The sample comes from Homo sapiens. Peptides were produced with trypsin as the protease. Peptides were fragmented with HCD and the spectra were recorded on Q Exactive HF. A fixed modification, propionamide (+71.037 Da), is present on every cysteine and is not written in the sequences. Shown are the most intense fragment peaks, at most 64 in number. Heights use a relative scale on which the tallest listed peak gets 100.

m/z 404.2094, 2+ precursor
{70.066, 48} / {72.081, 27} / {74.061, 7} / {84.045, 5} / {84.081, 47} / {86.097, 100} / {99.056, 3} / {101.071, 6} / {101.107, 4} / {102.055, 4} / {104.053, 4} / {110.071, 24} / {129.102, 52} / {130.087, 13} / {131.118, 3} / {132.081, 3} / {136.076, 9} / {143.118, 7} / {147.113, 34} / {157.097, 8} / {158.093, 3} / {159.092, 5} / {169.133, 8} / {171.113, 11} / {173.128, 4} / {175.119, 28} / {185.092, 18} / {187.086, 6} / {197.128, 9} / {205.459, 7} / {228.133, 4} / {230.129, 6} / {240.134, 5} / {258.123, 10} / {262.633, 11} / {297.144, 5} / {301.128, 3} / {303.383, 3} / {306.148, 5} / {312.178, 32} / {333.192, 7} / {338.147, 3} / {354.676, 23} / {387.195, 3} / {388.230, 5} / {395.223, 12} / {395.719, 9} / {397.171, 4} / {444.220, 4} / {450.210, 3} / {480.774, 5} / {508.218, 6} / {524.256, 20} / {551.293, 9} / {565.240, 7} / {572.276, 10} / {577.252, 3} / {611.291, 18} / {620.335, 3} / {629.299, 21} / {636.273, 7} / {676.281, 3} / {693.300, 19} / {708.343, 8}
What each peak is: 175.119: y1 +R; 312.178: y2 +H; 524.256: y4 +PD; 262.633: y4++; 611.291: y5 +S; 306.148: y5++; 708.343: y6 +P; 354.676: y6++; 197.128: b2 +VP; 158.093: y1-NH3; 297.144: y5-H2O++; 169.133: a2; 397.171: int PSPD; 70.066: imm. P; 72.081: imm. V; 110.071: imm. H
Assignment: VPSPDHR (0.98)
Theoretical neutral mass: 806.4035 Da; Error: +0.9 ppm; Matched intensity: 34%; Cleavages seen: 5 of 6; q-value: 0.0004; Stretches of unproven order: P4-D5